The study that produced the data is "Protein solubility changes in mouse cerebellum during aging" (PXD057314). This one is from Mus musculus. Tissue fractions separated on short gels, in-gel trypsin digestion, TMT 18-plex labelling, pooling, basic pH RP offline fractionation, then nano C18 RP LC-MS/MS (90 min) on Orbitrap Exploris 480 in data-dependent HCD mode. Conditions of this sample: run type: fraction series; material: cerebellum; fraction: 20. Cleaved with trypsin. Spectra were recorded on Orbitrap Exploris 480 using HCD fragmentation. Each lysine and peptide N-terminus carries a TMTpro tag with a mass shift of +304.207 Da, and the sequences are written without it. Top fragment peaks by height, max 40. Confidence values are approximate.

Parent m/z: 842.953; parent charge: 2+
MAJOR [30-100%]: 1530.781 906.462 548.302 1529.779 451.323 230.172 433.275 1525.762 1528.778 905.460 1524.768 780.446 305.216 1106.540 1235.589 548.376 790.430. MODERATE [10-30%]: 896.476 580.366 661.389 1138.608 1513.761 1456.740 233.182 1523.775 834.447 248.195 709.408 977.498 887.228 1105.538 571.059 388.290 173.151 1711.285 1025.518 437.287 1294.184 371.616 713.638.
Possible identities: {"QDIEDAEEK": "99%"}
Mods: only the fixed ones; Share of listed intensity explained: 34%; Bonds covered: 8 of 8; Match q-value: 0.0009; Source protein: RNA polymerase I-specific transcription initiation factor RRN3 (Rrn3, B2RS91); Residues: 259-267; Protein's organism: Mus musculus; Measured neutral mass: 1683.891 Da; Residues the ladder does not order: none
What each peak is: [(305.216, "cleaved tag"), (433.275, "b1"), (451.323, "y1"), (548.302, "b2"), (580.366, "y2"), (661.389, "b3"), (709.408, "y3"), (780.446, "y4"), (790.430, "b4"), (905.460, "b5"), (1105.538, "b7")]